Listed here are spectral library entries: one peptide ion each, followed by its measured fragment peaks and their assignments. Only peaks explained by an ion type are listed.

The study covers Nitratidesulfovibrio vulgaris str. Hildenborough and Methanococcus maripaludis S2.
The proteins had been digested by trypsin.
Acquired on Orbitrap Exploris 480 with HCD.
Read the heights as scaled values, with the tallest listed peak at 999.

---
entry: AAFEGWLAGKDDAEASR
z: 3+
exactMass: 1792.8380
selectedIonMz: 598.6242
mzs: [102.06, 115.09, 120.08, 143.08, 157.13, 159.09, 175.12, 185.13, 186.12, 191.12, 216.11, 219.11, 244.11, 249.12, 277.12, 290.15, 333.19, 334.14, 355.14, 357.19, 373.15, 446.21, 462.23, 474.72, 510.24, 520.22, 533.27, 566.79, 648.29, 659.83, 660.33, 688.34, 743.85, 752.86, 763.33, 826.39, 861.91, 891.42, 948.44, 1019.48, 1132.56]
intensities: [32, 418, 999, 229, 32, 156, 42, 38, 137, 95, 52, 42, 200, 205, 183, 90, 99, 108, 45, 117, 110, 45, 88, 158, 351, 52, 190, 406, 140, 105, 130, 752, 147, 411, 323, 431, 87, 87, 535, 534, 187]
ann: ["imm(E)", "a2", "imm(F)", "b2", "int. LA-CO", "imm(W)", "y1", "int. LA", "int. GK", "int. AF-CO", "int. GW-CO", "int. AF", "int. GW", "int. FE-CO", "int. FE", "b3", "y3", "int. FEG", "int. EGW-H2O", "int. GWL", "int. EGW", "y8++", "y4", "y9++", "y10++", "int. FEGW", "y5", "y11++", "y6", "y12++", "y12++ 13C", "y13++", "y14-H2O++", "y14++", "y7", "y15++", "y16++", "y8", "y9", "y10", "y11"]
How sure: 99%

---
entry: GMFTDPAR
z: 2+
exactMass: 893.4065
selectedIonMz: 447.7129
mzs: [120.08, 161.08, 175.12, 189.07, 280.14, 343.21, 458.24, 559.29, 706.35]
intensities: [460, 222, 999, 94, 891, 695, 179, 303, 392]
ann: ["imm(F)", "a2", "y1", "b2", "y5++", "y3", "y4", "y5", "y6"]
How sure: 98%